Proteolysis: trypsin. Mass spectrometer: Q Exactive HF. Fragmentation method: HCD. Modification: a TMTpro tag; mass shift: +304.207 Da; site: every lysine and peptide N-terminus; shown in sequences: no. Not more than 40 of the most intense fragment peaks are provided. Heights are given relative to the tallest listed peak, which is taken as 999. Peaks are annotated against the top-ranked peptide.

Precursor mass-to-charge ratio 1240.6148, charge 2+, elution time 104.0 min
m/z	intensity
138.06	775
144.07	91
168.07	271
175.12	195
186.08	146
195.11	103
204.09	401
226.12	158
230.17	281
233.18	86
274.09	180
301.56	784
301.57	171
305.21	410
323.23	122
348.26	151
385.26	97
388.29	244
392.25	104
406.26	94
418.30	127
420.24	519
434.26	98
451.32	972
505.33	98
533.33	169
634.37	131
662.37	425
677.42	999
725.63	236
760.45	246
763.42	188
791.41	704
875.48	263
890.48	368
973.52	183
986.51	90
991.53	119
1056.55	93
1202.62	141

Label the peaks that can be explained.
mz,ion
451.32,y1
677.42,y3
420.24,b1
533.33,b2
662.37,b3
791.41,b4
890.48,b5
991.53,b6
760.45,y4-98
875.48,y5-98
973.52,b6-18
1202.62,b8-64
392.25,a1
505.33,a2
634.37,a3
763.42,a4
305.21,tag ion

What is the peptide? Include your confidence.
DLEEVTM[Oxidation]QLQDT[Phospho]PEK
Est. probability: 99%

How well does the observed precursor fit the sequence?
With a calculated m/z of 1240.6098, the error comes to +4.0 ppm.

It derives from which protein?
Gamma-aminobutyric acid type B receptor subunit 2 (Gabbr2, Q80T41), residues 807 to 821.

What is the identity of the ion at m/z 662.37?
Identity of m/z 662.37: b3 - the first 3 residues (DLE), charge 1+.

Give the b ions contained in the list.
b1, b2, b3, b4, b5 and b6.